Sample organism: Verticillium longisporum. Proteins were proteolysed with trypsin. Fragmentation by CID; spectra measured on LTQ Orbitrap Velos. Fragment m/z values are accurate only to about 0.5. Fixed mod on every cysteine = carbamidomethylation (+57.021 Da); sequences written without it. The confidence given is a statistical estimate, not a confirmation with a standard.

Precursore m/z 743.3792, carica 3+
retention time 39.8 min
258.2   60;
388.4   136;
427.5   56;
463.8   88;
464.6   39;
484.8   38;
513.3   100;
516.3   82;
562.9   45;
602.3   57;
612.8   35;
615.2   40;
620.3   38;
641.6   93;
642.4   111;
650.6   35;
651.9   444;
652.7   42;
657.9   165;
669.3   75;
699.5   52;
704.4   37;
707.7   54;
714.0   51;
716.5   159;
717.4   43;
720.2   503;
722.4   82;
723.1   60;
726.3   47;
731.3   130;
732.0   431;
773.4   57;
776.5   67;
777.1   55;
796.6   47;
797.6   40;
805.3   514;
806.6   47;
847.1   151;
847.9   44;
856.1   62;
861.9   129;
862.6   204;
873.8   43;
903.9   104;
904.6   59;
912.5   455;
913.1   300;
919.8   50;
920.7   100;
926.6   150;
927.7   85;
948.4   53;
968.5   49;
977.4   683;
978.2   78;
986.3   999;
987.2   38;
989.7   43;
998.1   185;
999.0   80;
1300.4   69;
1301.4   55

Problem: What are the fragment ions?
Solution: 258.2 (b2+), 427.5 (y7++), 484.8 (y8++), 513.3 (y9++), 562.9 (y10++), 620.3 (b5+), 657.9 (y18+++), 669.3 (y12++), 720.2 (y13++), 722.4 (y6-NH3+), 776.5 (y14++), 805.3 (y15++), 861.9 (y16++), 903.9 (y17-H2O++ or y17-NH3++), 912.5 (y17++), 968.5 (y8+), 986.3 (y18++)

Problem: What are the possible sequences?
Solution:
* AWM(+15.99)TNGITNVVGDNTRPPLR, 99%

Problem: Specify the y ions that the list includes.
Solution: y7, y8, y9, y10, y12, y13, y14, y15, y16, y17 and y18.